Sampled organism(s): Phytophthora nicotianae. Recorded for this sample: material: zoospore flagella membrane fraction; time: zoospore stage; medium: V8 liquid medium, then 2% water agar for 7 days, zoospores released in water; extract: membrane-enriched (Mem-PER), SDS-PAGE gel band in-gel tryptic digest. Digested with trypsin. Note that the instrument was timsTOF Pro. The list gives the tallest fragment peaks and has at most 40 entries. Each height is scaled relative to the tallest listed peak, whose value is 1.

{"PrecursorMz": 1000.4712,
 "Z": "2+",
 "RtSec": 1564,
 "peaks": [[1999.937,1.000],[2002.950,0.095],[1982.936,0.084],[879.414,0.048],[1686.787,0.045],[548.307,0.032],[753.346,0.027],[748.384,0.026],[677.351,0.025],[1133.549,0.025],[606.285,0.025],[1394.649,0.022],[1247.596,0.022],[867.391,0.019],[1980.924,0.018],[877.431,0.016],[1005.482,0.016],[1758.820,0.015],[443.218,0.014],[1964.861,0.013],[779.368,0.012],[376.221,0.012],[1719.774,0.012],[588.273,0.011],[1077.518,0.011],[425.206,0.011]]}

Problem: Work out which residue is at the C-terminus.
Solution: K (lysine).

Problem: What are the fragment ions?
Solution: 376.221 is y3 +TQK, 548.307 is y5 +TA, 677.351 is y6 +E, 748.384 is y7 +A, 877.431 is y8 +E, 1005.482 is y9 +Q, 1133.549 is y11 +GA, 1247.596 is y12 +N, 1394.649 is y13 +F, 779.368 is y14++ +Y, 1686.787 is y15 +E, 879.414 is y16++ +A, 443.218 is b4, 606.285 is b5 +Y, 753.346 is b6 +F, 867.391 is b7 +N, 425.206 is b4-H2O, 588.273 is b5-H2O, 1999.937 is p

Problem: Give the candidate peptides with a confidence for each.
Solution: EIAEYFNGAQEAETATQK
Reliability: 0.99
Other contenders: none found

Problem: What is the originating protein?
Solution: Glucosidase 2 subunit beta (AM588_10011175, A0A0W8DQR6), residues 372 to 389; the same sequence is also encoded elsewhere (other genes: 5).

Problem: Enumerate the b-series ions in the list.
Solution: b4, b5, b6 and b7.

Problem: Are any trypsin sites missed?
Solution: Missed sites: 0.

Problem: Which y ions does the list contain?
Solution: y3, y5, y6, y7, y8, y9, y11, y12, y13, y14, y15 and y16.